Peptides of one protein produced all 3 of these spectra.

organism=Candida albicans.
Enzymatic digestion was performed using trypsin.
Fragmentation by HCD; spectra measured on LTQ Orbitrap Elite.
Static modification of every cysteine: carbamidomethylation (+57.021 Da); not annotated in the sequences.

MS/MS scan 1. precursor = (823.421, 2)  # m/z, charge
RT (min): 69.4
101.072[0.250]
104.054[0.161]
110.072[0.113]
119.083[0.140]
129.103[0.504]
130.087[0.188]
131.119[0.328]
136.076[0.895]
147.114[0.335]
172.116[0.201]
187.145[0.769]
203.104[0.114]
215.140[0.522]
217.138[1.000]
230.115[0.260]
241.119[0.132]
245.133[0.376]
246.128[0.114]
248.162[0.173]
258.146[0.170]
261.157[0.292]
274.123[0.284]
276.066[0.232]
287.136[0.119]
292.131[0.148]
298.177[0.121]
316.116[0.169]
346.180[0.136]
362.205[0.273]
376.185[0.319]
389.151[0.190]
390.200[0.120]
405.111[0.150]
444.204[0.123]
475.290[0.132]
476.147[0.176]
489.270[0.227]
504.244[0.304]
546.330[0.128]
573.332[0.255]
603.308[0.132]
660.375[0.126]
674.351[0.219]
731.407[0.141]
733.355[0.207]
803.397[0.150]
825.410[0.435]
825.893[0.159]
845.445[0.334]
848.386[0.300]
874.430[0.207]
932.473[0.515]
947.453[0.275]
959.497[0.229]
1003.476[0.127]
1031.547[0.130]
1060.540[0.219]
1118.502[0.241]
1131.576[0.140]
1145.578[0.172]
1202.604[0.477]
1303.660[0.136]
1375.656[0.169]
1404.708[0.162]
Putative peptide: TLTQGWNNANALNTK
Posterior probability: 0.99
Explained peaks: {"immonium Q": 101.07, "y1-H2O": 129.10, "y1-NH3": 130.09, "y1": 147.11, "a2": 187.15, "b2": 215.14, "y2": 248.16, "int TQG": 287.14, "b3-H2O": 298.18, "y3": 362.21, "y4": 475.29, "y5": 546.33, "y6": 660.38, "y7": 731.41, "y8": 845.45, "y9": 959.50, "y10": 1145.58, "y11": 1202.60}

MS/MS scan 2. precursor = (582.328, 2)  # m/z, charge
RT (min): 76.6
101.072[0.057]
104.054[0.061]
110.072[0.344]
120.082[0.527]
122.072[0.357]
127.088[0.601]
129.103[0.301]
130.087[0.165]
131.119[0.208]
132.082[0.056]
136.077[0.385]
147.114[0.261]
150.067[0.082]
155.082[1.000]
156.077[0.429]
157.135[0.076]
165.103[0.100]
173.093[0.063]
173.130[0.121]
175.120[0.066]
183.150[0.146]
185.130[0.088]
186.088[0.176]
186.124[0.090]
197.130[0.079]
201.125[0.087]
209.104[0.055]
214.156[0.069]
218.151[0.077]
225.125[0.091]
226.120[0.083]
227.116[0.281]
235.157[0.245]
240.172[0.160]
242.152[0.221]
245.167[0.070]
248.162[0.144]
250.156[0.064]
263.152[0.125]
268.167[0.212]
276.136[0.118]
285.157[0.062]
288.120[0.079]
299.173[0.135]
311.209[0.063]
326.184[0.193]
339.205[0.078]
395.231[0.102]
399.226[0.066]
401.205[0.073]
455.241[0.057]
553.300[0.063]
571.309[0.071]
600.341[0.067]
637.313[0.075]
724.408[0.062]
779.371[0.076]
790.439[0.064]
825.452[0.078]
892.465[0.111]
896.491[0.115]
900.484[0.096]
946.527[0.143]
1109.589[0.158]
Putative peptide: GPIATADLVVAH
Posterior probability: 0.99
Explained peaks: {"immonium H": 110.07, "a2": 127.09, "b2": 155.08, "y1": 156.08, "y2-H2O": 209.10, "y2": 227.12, "a3": 240.17, "b3-H2O": 250.16, "b3": 268.17, "int TAD": 288.12, "a4": 311.21, "y3": 326.18, "b4": 339.21, "int ADLV": 399.23, "int TADL": 401.21, "y7": 724.41, "y8": 825.45, "y9": 896.49}

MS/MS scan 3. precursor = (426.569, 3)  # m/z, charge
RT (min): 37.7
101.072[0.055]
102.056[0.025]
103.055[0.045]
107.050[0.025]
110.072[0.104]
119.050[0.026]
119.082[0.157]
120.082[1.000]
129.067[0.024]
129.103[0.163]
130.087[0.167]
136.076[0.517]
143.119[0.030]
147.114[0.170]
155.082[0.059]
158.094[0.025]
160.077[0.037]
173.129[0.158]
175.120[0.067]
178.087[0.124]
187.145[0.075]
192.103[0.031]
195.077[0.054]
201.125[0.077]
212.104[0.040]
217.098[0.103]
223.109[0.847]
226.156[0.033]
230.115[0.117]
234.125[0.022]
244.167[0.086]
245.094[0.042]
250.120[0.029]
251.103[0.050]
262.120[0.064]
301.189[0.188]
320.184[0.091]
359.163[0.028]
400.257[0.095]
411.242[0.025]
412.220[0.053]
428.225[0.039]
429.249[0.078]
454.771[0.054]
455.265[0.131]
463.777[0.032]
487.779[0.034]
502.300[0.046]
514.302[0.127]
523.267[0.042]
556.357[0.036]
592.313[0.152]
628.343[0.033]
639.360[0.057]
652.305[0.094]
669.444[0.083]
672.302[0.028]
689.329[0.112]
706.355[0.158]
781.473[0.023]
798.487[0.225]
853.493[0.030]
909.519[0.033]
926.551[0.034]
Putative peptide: SYTQELRPGVK
Posterior probability: 0.99
Explained peaks: {"immonium Q": 101.07, "immonium E": 102.06, "y1-H2O": 129.10, "y1-NH3": 130.09, "immonium Y": 136.08, "y1": 147.11, "a2": 223.11, "b2": 251.10, "y4": 400.26, "y8-H2O²⁺": 454.77, "y8-NH3²⁺": 455.27, "y8²⁺": 463.78, "y9²⁺": 514.30, "y5": 556.36, "y6": 669.44, "y7": 798.49, "y8-NH3": 909.52, "y8": 926.55}

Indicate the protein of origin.
Mitochondrial outer membrane protein porin (POR1, P83781).

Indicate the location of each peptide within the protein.
TLTQGWNNANALNTK (69-83), GPIATADLVVAH (132-143), SYTQELRPGVK (245-255).

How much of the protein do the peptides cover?
13% of the protein: 38 of 282 residues.